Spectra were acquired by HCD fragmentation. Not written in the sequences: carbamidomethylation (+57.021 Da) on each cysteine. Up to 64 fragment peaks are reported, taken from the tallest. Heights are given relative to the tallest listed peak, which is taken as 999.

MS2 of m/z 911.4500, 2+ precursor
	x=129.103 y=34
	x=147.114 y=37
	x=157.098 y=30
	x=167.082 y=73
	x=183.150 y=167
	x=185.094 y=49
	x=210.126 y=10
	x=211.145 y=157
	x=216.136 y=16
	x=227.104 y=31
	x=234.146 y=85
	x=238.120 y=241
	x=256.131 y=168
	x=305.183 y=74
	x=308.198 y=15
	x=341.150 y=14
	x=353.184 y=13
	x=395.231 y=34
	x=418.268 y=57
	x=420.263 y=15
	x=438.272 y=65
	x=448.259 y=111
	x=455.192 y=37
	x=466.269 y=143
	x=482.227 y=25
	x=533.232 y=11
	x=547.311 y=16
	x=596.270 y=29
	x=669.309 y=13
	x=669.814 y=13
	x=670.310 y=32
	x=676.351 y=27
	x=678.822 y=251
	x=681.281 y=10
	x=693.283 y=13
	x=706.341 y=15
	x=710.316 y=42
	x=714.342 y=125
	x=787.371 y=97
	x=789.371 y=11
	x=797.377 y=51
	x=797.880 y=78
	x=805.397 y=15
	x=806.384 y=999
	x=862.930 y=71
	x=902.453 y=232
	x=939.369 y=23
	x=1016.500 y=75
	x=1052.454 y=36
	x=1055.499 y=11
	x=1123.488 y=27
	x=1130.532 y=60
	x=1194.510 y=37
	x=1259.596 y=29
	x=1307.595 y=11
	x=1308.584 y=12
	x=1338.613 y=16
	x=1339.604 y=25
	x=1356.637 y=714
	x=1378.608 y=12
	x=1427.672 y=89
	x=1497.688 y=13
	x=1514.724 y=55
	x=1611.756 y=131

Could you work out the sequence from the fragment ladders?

The neutral mass of the precursor (m/z 911.4500, 2+) is 1820.885 Da.

y series, C-terminal residue first, counted from water plus a proton (19.018):
y1 147.114: +128.096 = K
y2 234.146: +87.032 = S
y3 305.183: +71.037 = A
y4 418.268: +113.085 = L/I
y5 547.311: +129.043 = E
y6 676.351: +129.040 = E
y7 805.397: +129.046 = E
y8 902.453: +97.056 = P
y9 1016.500: +114.047 = N
y10 1130.532: +114.032 = N
y12 1356.637: +226.105 = possibly E + P
y13 1427.672: +71.035 = A
y15 1611.756: +184.084 = possibly P + S
Subtracting the last y ion from MH+: 210.14 = possibly L/I + P

b series from the N-terminal end, starting value H+ (1.007):
b2 211.145: +210.138 = possibly L/I + P
b3 308.198: +97.053 = P
b4 395.231: +87.033 = S
b5 466.269: +71.038 = A

From these steps alone: [gap 210.138]PSA[gap 226.105]NNPEEELASK. Any L could be I.

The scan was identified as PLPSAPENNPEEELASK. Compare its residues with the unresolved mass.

- PL: calculated 210.137, observed 210.138
- PE: calculated 226.095, observed 226.105
Its calculated mass is 1820.879 Da, and the precursor gives 1820.885.

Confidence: 99%
Ion assignments:
- y(15)^2, 806.384
- y(12), 1356.637
- y(12)^2, 678.822
- int PSA-H2O, 238.120
- y(8), 902.453
- int PSA, 256.131
- a(2), 183.150
- b(2), 211.145
- b(5), 466.269
- y(15), 1611.756
- y(13)^2, 714.342
- b(5)-H2O, 448.259
- y(13), 1427.672
- y(2), 234.146
- y(15)-H2O^2+i, 797.880
- y(9), 1016.500
- y(3), 305.183
- int PS-H2O, 167.082
- y(16)^2, 862.930
- a(5), 438.272
- y(10), 1130.532
- y(4), 418.268
- y(15)-H2O^2, 797.377
- int PS, 185.094
- int PENN, 455.192
- y(1), 147.114
- y(1)-H2O, 129.103
- b(4), 395.231
- y(12)-NH3^2, 670.310
- int PE, 227.104
- int PS-CO, 157.098
- int PSAPEN, 596.270
- y(6), 676.351
- int PSAPE, 482.227
- y(12)-NH3, 1339.604
- y(5), 547.311
- y(2)-H2O, 216.136
- y(12)-H2O, 1338.613
- b(3), 308.198
- y(7), 805.397
- int PEN, 341.150
- y(12)-H2O^2, 669.814
- int PSAP, 353.184
- y(14)-NH3, 1497.688
- int PEEELA, 669.309